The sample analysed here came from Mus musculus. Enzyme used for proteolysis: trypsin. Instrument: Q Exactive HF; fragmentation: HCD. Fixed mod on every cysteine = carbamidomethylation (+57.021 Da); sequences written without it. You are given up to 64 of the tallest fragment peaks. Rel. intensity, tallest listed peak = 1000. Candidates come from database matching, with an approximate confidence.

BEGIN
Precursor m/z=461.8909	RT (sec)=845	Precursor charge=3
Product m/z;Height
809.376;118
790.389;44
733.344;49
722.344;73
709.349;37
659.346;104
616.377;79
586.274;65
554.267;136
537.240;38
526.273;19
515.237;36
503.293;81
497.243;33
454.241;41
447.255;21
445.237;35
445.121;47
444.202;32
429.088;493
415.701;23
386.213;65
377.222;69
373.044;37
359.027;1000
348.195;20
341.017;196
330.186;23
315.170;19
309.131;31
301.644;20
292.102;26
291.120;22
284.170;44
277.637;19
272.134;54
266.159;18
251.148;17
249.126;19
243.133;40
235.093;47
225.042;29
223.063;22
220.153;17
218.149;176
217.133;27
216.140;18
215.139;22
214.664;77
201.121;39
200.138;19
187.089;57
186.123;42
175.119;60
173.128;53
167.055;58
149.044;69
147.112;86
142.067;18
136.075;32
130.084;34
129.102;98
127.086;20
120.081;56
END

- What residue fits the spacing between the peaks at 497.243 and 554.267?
  The step is 57.024; glycine (G) has residue mass 57.021 and matches it.

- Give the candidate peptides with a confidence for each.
  RDPQGPFAACHK
Confidence: secure, 99%

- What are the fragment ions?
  {"y1": 147.112, "y2": 284.170, "y3": 444.202, "y4": 515.237, "y5": 586.274, "y6": 733.344, "y7^2": 415.701, "b2": 272.134, "b4": 497.243, "b4^2": 249.126, "b5": 554.267, "b5^2": 277.637, "y1-H2O": 129.102, "y1-NH3": 130.084, "y2-H2O": 266.159, "b5-NH3": 537.240, "a5": 526.273, "immonium F": 120.081}

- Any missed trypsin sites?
  1, after R1.

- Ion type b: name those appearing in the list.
  b2, b4 and b5.